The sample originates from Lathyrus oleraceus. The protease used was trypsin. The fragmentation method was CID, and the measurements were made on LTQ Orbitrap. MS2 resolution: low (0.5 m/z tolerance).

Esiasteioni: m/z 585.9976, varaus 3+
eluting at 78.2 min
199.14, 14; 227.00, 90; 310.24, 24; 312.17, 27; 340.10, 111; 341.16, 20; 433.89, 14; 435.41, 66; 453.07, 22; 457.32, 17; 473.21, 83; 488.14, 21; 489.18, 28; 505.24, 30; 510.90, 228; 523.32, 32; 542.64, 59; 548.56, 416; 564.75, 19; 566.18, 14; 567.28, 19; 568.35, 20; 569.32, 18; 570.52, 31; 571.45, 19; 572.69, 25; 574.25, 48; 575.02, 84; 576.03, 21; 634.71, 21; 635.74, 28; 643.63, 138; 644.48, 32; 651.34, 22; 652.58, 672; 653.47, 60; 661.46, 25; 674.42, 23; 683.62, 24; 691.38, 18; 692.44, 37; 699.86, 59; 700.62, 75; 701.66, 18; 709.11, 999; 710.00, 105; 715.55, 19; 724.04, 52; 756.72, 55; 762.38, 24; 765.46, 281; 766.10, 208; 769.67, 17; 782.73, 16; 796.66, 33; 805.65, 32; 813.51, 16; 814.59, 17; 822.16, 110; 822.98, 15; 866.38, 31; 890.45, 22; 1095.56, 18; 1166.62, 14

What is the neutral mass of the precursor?
1754.971 Da, from (m/z − 1.00728) × 3.

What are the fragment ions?
227.00 is b2, 310.24 is y2, 312.17 is a3, 340.10 is b3, 453.07 is b4, 473.21 is y12+++, 510.90 is y13+++, 523.32 is y4, 548.56 is y9++ or y14+++, 575.02 is y10-H2O++, 651.34 is y5, 652.58 is y11++, 661.46 is b6, 674.42 is b12++, 699.86 is y12-H2O++, 709.11 is y12++, 724.04 is b13++, 762.38 is b7, 765.46 is y6 or y13++, 805.65 is b14++, 822.16 is y14++, 866.38 is y7, 890.45 is b8, 1095.56 is y9, 1166.62 is y10

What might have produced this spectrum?
[Acetyl]-ALILHATQTNKNVYK
Chance of being right: 0.99
Competing matches: n/a

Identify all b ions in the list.
b2, b3, b4, b6, b7, b8, b12, b13 and b14.

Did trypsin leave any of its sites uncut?
missed=1; after K11.

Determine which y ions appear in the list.
y2, y4, y5, y7, y9, y10, y11, y12, y13 and y14.